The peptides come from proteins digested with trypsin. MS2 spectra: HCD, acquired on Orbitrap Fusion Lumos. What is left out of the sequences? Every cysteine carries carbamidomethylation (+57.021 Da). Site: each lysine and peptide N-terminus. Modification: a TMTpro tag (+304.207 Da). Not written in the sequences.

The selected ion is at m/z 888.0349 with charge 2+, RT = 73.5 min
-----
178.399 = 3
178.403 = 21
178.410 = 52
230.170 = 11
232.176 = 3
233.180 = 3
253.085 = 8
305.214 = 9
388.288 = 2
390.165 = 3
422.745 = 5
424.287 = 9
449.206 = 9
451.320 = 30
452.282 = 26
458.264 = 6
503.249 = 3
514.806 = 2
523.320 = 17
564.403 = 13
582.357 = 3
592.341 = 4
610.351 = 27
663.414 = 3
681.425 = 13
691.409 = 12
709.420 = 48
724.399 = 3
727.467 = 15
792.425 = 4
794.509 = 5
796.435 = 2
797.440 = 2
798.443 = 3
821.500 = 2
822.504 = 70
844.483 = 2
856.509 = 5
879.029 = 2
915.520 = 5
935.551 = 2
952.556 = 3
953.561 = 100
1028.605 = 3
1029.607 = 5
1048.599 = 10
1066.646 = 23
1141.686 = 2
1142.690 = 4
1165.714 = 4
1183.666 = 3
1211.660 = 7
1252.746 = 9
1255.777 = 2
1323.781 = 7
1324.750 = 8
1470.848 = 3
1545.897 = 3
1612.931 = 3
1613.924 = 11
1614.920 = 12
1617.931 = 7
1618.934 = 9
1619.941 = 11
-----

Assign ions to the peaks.
451.320: y1 +K
564.403: y2 +L
727.467: y3 +Y
856.509: y4 +E
953.561: y5 +P
1066.646: y6 +L
1165.714: y7 +V
1252.746: y8 +S
1323.781: y9 +A
452.282: b1 +F
523.320: b2 +A
610.351: b3 +S
709.420: b4 +V
822.504: b5 +L
1048.599: b7 +PE
1211.660: b8 +Y
1324.750: b9 +L
935.551: y5-H2O
592.341: b3-H2O
691.409: b4-H2O
424.287: a1
582.357: a3
681.425: a4
794.509: a5
1183.666: a8
879.029: precursor-H2O²⁺
390.165: PEY internal
503.249: LPEY internal
305.214: tag ion

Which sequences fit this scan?
FASVLPEYLK
How sure: almost certain, 99%

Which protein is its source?
Condensin-2 complex subunit G2 (NCAPG2, Q86XI2), residues 651 to 660.

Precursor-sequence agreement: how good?
The mass error is +1.5 ppm, as the calculated m/z is 888.0336.